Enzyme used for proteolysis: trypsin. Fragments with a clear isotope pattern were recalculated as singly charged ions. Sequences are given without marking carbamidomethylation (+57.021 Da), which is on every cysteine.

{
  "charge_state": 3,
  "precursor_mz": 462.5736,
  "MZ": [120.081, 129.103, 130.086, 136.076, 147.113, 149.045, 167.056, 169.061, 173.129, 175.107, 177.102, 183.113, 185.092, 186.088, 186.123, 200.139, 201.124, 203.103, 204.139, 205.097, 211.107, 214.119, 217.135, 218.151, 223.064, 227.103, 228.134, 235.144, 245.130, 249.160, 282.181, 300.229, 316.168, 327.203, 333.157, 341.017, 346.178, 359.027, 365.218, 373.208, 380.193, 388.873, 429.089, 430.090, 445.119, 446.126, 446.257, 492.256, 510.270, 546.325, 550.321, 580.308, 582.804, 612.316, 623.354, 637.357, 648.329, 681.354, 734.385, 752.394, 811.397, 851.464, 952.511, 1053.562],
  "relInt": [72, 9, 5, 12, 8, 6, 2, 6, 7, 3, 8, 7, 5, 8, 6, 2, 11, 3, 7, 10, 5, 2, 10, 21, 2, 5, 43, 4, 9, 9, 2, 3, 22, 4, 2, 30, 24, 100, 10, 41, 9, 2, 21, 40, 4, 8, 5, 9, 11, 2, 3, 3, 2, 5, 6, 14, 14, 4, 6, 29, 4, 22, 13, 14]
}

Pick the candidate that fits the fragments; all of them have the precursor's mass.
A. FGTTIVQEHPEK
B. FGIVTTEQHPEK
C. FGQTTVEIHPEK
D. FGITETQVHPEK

FGQTTVEIHPEK, listed as C. How many b and y ions does each candidate match? 4 for A, 4 for B, 10 for C and 4 for D.

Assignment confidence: 99%
Peak assignments: 120.081: imm. F, 129.103: y1-H2O, 130.086: y1-NH3, 147.113: y1, 177.102: a2, 205.097: b2, 333.157: b3, 373.208: y3, 380.193: internal EIH, 492.256: y4-H2O, 510.270: y4, 582.804: y10-NH3^2+, 623.354: y5, 734.385: y6-H2O, 752.394: y6, 851.464: y7, 952.511: y8, 1053.562: y9